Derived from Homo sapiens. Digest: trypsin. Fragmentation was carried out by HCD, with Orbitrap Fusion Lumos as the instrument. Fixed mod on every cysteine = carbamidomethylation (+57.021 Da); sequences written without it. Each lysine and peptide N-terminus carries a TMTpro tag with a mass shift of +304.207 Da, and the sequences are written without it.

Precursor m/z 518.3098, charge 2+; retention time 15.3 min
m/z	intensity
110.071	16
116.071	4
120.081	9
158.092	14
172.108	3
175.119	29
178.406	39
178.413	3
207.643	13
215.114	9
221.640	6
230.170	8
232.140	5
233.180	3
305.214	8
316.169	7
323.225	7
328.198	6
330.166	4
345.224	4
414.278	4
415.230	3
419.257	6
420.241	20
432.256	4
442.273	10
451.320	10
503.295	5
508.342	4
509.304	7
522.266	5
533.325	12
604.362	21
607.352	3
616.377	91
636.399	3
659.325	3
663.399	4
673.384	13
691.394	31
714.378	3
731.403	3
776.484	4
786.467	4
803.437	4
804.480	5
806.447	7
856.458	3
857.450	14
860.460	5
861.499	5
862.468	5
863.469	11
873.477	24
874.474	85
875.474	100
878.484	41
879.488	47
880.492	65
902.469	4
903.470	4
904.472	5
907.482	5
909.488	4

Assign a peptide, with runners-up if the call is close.
- DLASLGR (99%)

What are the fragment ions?
* 158.092 = y1-17
* 175.119 = y1
* 215.114 = y2-17
* 232.140 = y2
* 305.214 = cleaved tag
* 328.198 = y3-17
* 345.224 = y3
* 415.230 = y4-17
* 420.241 = b1
* 432.256 = y4
* 503.295 = y5
* 509.304 = prec-18(2+)
* 533.325 = b2
* 604.362 = b3
* 616.377 = y6
* 663.399 = a4
* 673.384 = b4-18
* 691.394 = b4
* 776.484 = a5
* 786.467 = b5-18
* 804.480 = b5
* 861.499 = b6

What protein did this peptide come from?
Vitamin D-binding protein (GC, Q3MHN5, Bos taurus), residues 31 to 37.

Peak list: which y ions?
y1, y2, y3, y4, y5 and y6.

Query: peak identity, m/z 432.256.
m/z 432.256, ion y4, the last 4 residues (SLGR), charge 1+.